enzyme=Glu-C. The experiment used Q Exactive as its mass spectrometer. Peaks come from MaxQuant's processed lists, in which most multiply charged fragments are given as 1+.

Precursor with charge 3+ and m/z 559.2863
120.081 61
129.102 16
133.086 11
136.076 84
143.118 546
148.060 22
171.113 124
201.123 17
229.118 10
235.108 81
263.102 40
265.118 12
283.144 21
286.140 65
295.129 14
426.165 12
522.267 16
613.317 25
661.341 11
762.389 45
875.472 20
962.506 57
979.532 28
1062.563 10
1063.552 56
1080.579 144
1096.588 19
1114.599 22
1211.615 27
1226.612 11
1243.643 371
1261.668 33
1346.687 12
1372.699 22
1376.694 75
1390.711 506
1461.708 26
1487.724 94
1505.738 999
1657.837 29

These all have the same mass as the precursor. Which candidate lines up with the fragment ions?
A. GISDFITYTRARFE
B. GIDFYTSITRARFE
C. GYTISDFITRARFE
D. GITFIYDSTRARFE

B, peptide GIDFYTSITRARFE. b and y ions matched in the spectrum: 6 for A, 11 for B, 4 for C and 6 for D.

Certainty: 99%
What each peak is:
- 120.081: F immonium
- 136.076: Y immonium
- 143.118: a2
- 148.060: y1
- 171.113: b2
- 201.123: int SI
- 229.118: int ID
- 235.108: int DF-CO
- 263.102: int DF
- 265.118: int YT
- 286.140: b3
- 295.129: y2
- 426.165: int DFY
- 522.267: y4
- 613.317: b11++
- 661.341: y5-NH3
- 762.389: y6-NH3
- 875.472: y7-NH3
- 962.506: y8-NH3
- 979.532: y8
- 1062.563: y9-H2O
- 1063.552: y9-NH3
- 1080.579: y9
- 1226.612: y10-NH3
- 1243.643: y10
- 1372.699: y11-H2O
- 1390.711: y11
- 1487.724: y12-H2O
- 1505.738: y12